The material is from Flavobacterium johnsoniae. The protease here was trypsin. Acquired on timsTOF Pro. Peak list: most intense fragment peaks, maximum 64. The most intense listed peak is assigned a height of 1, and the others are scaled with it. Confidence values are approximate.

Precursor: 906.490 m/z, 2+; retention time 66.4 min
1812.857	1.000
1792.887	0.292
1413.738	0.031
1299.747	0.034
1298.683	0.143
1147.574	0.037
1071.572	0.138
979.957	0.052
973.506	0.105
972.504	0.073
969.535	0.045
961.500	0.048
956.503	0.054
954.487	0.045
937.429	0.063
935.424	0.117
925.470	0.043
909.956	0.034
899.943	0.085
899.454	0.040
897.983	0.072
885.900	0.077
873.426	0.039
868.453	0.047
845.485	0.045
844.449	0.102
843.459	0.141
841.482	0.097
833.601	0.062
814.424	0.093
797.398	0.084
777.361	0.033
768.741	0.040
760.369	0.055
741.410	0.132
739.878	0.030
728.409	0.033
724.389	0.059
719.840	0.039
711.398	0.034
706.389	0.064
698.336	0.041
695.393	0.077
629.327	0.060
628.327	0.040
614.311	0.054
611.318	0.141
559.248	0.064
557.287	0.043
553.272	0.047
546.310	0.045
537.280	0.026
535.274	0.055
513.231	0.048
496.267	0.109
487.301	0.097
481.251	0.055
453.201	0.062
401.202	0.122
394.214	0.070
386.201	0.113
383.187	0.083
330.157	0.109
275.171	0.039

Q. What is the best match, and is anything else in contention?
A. ALSELNIVEPTEIQQK
Confidence: high
Not ruled out: none found

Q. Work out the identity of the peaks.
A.
275.171,y2+
383.187,b4-H2O+
386.201,y3-NH3+
401.202,b4+
496.267,b5-H2O+
628.327,b6+
706.389,y12++
724.389,b7-NH3+
741.410,b7+
814.424,y14++
843.459,y7+
897.983,parent-NH3++
954.487,y8-H2O+
969.535,b9+
972.504,y8+
1071.572,y9+
1298.683,y11+